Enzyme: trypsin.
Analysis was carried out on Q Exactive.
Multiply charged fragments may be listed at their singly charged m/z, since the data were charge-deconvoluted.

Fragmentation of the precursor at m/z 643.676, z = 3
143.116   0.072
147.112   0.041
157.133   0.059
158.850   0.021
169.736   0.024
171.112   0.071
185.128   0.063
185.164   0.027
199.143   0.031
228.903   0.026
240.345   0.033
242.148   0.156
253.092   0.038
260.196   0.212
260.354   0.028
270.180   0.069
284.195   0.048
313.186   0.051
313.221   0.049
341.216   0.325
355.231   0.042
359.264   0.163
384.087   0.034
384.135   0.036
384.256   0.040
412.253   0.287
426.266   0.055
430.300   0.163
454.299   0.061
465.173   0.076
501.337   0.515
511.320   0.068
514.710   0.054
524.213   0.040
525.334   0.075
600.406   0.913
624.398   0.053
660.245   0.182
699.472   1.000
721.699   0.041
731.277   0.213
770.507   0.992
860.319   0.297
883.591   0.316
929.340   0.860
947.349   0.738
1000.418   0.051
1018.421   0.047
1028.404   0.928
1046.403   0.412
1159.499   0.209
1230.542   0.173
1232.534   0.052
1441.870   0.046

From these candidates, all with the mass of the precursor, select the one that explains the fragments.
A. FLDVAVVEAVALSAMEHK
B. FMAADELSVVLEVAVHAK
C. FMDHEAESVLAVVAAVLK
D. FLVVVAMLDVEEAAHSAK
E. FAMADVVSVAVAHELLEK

(C)
Number of matched b and y ions: 1 for A, 1 for B, 15 for C, 1 for D and 1 for E.

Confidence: confident
Ions assigned: {"699.472": "y7+", "770.507": "y8+", "1028.404": "b9-H2O+", "600.406": "y6+", "929.340": "b8-H2O+", "947.349": "b8+", "501.337": "y5+", "341.216": "AVVA internal", "883.591": "y9+", "860.319": "b7+", "731.277": "b6+", "260.196": "y2+", "1159.499": "b10+", "660.245": "b5+", "1230.542": "b11+", "430.300": "y4+", "359.264": "y3+", "242.148": "VAA internal", "465.173": "b8-H2O++", "143.116": "AV-CO internal", "171.112": "AV internal", "270.180": "AVV internal", "185.128": "LA internal", "157.133": "LA-CO internal", "514.710": "b9-H2O++", "284.195": "VLA internal", "355.231": "AAVL internal", "147.112": "y1+", "253.092": "DH internal", "199.143": "VV internal"}